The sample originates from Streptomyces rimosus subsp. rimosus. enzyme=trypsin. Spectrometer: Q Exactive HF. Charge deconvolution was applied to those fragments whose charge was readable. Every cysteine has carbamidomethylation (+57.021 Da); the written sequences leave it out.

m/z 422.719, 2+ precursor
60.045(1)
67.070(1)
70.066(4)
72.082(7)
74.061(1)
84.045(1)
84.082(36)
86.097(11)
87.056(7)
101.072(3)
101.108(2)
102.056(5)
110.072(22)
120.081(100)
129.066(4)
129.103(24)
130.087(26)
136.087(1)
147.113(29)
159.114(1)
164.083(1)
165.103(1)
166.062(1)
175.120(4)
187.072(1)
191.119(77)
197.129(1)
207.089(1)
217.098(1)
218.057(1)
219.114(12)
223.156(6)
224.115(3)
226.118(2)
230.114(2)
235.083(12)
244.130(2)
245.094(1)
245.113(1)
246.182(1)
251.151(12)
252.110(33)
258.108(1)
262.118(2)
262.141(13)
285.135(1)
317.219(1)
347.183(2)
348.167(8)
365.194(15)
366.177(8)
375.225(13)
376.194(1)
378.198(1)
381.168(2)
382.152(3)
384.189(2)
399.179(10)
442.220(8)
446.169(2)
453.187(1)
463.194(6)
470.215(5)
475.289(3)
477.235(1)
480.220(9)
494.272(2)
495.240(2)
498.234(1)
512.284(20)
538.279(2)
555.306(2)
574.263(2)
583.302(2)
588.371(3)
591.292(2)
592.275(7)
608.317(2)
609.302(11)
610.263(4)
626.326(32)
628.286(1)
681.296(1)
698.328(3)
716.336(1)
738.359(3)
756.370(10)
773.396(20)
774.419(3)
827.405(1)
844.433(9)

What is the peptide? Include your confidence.
AFNHLDK
Probability correct: 99%

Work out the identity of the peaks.
| m/z | ion |
|---|---|
| 120.081 | imm(F) |
| 191.119 | a2+ |
| 84.082 | imm(K-NH3) |
| 252.110 | internal-NH |
| 626.326 | y5+ |
| 147.113 | y1+ |
| 130.087 | y1-NH3+ |
| 129.103 | y1-H2O+ |
| 110.072 | imm(H) |
| 773.396 | y6+ |
| 512.284 | y4+ |
| 365.194 | internal-NHL |
| 262.141 | y2+ |
| 375.225 | y3+ |
| 251.151 | internal-HL |
| 219.114 | b2+ |
| 609.302 | y5-NH3+ |
| 86.097 | imm(L/I) |
| 756.370 | y6-NH3+ |
| 399.179 | internal-FNH |
| 480.220 | internal-NHLD |
| 844.433 | precursor+ |
| 366.177 | internal-HLD |
| 442.220 | a4+ |
| 87.056 | imm(N) |
| 223.156 | internal-HL-CO |
| 470.215 | b4+ |
| 224.115 | internal-NH-CO |
| 698.328 | b6+ |
| 583.302 | b5+ |
| 494.272 | y4-H2O+ |
| 101.108 | imm(K) |
| 555.306 | a5+ |
| 608.317 | y5-H2O+ |
| 262.118 | internal-FN |
| 244.130 | y2-H2O+ |
| 453.187 | b4-NH3+ |
| 245.113 | y2-NH3+ |
| 681.296 | b6-NH3+ |
| 378.198 | y6-H2O++ |